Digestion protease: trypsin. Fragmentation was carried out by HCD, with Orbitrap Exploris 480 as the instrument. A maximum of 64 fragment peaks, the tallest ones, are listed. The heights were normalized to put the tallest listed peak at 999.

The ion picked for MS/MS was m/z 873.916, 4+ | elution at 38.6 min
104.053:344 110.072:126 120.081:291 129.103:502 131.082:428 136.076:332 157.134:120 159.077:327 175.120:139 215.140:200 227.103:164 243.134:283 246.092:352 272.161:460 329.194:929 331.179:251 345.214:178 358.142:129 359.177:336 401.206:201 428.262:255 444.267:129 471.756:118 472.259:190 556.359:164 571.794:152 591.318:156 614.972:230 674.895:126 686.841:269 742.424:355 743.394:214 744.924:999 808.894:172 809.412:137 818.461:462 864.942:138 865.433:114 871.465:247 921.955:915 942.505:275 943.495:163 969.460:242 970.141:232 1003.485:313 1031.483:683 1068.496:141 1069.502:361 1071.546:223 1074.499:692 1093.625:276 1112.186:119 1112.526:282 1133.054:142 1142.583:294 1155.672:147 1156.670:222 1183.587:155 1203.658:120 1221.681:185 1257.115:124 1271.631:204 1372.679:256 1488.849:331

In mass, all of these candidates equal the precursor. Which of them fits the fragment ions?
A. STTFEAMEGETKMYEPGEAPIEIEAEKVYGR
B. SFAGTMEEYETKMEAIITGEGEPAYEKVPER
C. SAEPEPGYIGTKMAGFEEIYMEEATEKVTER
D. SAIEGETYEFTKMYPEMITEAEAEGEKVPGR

The answer is D, SAIEGETYEFTKMYPEMITEAEAEGEKVPGR. Matched b and y ions by option: 2 for A, 3 for B, 3 for C and 27 for D.

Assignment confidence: 99%
Explained peaks: 104.05 -> imm(M), 120.08 -> imm(F), 131.08 -> a_2, 136.08 -> imm(Y), 159.08 -> b_2, 175.12 -> y_1, 215.14 -> int. IT, 227.10 -> int. PE, 243.13 -> int. IE, 272.16 -> b_3, 329.19 -> y_3, 401.21 -> b_4, 428.26 -> y_4, 471.76 -> y_9 2+, 556.36 -> y_5, 571.79 -> y_11 2+, 614.97 -> y_17 3+, 686.84 -> y_13 2+, 742.42 -> y_7, 871.47 -> y_8, 921.96 -> y_17 2+, 942.51 -> y_9, 969.46 -> y_25 3+, 1003.49 -> y_18 2+, 1031.48 -> y_27 3+, 1071.55 -> y_10, 1074.50 -> y_28 3+, 1112.19 -> y_29 3+, 1112.53 -> y_29 3+ isotope, 1133.05 -> y_20 2+, 1142.58 -> y_11, 1183.59 -> y_21 2+, 1257.12 -> y_22 2+, 1271.63 -> y_12, 1372.68 -> y_13
Looks chimeric with: GGMILSTEDNGKTLNSQIFPGIQGGPLMHVIAAK (4+), giving 246.09 -> b_3, 359.18 -> b_4, 472.26 -> b_5, 1093.63 -> y_11, 1221.68 -> y_12, 1488.85 -> y_15